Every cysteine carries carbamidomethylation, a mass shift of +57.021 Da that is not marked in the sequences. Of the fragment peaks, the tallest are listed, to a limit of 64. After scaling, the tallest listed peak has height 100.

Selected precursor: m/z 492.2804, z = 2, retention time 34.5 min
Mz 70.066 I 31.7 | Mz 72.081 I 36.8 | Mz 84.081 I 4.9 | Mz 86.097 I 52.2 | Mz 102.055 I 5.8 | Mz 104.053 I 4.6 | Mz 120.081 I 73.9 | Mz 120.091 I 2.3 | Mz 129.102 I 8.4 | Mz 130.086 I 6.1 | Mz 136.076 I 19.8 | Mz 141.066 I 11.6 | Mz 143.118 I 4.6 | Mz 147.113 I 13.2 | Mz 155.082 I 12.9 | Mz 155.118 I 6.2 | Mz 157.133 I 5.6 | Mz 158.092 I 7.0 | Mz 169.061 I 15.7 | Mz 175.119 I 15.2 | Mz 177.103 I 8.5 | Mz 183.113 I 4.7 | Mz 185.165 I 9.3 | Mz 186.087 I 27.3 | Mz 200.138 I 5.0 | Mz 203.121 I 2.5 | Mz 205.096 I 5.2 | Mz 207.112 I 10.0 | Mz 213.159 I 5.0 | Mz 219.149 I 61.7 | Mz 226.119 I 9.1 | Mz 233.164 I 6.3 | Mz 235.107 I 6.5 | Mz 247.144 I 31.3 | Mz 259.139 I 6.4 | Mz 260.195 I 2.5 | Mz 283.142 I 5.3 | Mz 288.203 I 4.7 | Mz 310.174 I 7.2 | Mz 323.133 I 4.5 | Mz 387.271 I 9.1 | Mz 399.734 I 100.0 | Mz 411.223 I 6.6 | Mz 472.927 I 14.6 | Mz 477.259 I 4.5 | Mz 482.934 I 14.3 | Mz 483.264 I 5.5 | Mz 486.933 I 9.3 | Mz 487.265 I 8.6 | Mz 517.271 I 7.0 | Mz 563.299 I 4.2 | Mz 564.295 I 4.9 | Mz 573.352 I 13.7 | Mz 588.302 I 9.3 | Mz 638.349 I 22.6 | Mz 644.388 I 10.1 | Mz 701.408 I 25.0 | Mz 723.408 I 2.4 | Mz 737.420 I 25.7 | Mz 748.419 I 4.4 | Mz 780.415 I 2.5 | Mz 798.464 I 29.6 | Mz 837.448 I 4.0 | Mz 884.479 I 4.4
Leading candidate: VFVGGLTYK, probability 0.99
Modifications: none; Elemental formula: C48H74N10O12; Theoretical neutral mass: 982.5488 Da; Error: -2.6 ppm; Backbone bonds with an ion: 6 of 8; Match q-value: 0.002; Precursor neutral mass: 982.546 Da; Stretches of unproven order: G4-L6
Peaks accounted for: y1+ = 147.113, y2+ = 310.174, y3+ = 411.223, y6+ = 638.349, y7+ = 737.420, y8+ = 884.479, b2+ = 247.144, b8+ = 837.448, y1-H2O+ = 129.102, y1-NH3+ = 130.086, y5-NH3+ = 564.295, a2+ = 219.149, immonium V = 72.081, immonium K-NH3 = 84.081, immonium L/I = 86.097, immonium F = 120.081, immonium Y = 136.076

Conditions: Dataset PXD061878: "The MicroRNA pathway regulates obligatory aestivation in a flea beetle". Sample origin: Psylliodes chrysocephalus. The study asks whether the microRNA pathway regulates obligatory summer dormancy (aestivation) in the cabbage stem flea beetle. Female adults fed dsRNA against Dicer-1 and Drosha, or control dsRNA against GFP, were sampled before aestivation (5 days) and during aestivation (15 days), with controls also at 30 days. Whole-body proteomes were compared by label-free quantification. Conditions of this sample: material: whole body, adult females (pool of 4). The proteins had been digested by trypsin. MS/MS on Q Exactive, fragmentation by HCD.